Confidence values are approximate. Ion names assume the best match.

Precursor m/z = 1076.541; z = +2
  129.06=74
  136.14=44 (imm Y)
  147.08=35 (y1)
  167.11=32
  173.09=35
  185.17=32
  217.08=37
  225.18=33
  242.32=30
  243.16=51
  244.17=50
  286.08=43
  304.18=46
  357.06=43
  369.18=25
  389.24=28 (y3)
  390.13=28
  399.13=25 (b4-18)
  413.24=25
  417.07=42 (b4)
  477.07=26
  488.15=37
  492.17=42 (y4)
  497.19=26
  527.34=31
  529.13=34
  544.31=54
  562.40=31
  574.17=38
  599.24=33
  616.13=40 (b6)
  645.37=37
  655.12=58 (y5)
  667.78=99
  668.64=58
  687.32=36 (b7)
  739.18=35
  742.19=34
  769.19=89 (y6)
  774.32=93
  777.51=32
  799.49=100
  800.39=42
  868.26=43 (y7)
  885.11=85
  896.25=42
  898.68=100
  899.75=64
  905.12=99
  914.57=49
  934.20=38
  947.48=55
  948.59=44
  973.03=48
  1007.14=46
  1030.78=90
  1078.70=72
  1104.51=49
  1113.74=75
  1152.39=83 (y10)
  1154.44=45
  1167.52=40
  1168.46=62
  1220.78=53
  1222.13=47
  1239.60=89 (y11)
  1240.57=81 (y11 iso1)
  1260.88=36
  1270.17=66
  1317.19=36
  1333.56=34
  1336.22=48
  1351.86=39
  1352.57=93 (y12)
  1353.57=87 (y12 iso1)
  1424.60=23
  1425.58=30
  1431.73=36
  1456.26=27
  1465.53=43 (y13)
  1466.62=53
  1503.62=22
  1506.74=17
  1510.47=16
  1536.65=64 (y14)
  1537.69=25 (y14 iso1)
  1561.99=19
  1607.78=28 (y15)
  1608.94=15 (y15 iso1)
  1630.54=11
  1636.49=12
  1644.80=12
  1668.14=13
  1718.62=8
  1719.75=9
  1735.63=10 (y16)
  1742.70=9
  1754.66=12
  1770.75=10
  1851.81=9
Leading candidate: SSELQAALLSGNLVNYCQNK
ID confidence: high, 99%
Not ruled out: none in contention
Modifications: none; Bond coverage: 13 of 19

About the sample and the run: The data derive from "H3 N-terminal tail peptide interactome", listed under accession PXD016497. The sample is from Xenopus laevis. Sample details: material: egg extract; extract: biotinylated H3.3 N-terminal tail peptide pull-down, streptavidin beads. The protease used was trypsin. Recorded with HCD fragmentation (instrument: Orbitrap Fusion). Expect fragment mass errors of up to 0.5 m/z.